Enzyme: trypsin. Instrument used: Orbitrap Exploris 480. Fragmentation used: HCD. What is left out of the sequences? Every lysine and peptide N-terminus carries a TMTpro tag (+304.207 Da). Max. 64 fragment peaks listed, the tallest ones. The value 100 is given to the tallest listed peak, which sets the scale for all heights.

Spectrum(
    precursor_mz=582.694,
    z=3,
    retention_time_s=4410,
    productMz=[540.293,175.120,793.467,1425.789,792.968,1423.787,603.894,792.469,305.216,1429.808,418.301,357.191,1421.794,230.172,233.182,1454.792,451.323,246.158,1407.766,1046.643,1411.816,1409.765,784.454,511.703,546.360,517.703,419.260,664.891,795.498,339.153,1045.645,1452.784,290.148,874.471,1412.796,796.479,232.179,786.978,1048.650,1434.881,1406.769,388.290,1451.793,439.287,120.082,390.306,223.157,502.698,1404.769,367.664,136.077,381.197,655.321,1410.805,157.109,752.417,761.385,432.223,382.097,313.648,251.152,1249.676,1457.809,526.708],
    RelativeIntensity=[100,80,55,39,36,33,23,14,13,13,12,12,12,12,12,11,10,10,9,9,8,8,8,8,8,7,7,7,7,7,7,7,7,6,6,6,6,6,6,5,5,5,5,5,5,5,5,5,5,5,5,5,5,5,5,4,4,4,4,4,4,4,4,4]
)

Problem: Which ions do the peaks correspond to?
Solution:
y1 +R 175.120
y2 +D 290.148
y4 +HI 540.293
y5 +D 655.321
y8 2+ +QLK 664.891
b1 +I 418.301
b2 +Q 546.360
b5 2+ +LKD 603.894
y1-H2O 157.109
a1 390.306
tag ion 305.216

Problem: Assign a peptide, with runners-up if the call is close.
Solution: IQLKDHIDR
Conf.: very strong, 99%